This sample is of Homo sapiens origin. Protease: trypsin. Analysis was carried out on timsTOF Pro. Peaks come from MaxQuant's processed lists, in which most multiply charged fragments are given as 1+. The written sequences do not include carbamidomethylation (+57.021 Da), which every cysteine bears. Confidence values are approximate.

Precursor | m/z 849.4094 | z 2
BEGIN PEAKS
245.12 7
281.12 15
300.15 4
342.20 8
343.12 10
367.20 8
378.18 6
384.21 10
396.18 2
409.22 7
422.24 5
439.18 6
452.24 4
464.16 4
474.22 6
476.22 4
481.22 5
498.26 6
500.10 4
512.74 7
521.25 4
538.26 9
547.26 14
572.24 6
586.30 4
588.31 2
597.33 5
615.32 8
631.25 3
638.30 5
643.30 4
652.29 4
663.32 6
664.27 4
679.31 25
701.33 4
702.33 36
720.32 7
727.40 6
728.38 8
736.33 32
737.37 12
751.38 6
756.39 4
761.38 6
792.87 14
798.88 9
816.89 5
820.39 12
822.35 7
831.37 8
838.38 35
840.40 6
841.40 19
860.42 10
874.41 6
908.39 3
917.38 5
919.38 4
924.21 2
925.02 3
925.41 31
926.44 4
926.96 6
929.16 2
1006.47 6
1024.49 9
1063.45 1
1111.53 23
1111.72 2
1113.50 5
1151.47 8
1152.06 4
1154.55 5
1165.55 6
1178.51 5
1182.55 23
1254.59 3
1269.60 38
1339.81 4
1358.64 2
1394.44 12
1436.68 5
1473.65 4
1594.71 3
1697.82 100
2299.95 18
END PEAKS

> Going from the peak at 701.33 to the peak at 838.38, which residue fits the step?
A difference of 137.05 is observed; it matches histidine (H), residue mass 137.06.

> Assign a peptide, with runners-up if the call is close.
{"LLDSSASVSHYEFSR": "high, 99%"}

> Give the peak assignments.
{"y3": 409.22, "y4": 538.26, "y5": 701.33, "y6": 838.38, "y7": 925.41, "y8": 1024.49, "y8^2": 512.74, "y9": 1111.53, "y10": 1182.55, "y11": 1269.60, "y13^2": 736.33, "y14^2": 792.87, "b3": 342.20, "b9": 860.42, "b13": 1436.68, "y2-17": 245.12, "y6-18": 820.39, "y7-17": 908.39, "y8-18": 1006.47, "y9-18^2": 547.26, "y10-17": 1165.55, "b5-18": 498.26, "prec-18^2": 840.40, "prec": 1697.82}

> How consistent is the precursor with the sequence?
Computed m/z 849.4101, giving -0.8 ppm error.

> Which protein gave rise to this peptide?
von Willebrand factor A domain-containing protein 1 (VWA1, Q6PCB0), residues 38 to 52.